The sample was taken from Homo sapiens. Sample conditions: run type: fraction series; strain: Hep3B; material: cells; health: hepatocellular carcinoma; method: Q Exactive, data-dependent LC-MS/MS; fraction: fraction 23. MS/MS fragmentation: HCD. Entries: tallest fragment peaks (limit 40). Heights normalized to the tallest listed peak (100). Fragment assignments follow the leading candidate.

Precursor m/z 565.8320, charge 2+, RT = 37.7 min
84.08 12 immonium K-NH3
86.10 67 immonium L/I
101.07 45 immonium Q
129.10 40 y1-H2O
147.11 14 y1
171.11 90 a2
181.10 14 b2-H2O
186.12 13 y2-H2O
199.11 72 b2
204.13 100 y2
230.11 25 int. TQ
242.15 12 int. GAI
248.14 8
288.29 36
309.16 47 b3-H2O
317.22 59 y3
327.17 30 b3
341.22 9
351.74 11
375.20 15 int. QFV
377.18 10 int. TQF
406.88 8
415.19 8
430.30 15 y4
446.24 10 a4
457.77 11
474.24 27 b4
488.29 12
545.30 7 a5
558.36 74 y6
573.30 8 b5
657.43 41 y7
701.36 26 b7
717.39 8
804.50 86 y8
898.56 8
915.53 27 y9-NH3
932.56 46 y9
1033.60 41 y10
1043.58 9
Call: PTQFVGAIIGK (99%)
Precursor mass error: -0.1 ppm
Matched intensity: 89%
Bonds covered: 9 of 10
Observed mass: 1129.649 Da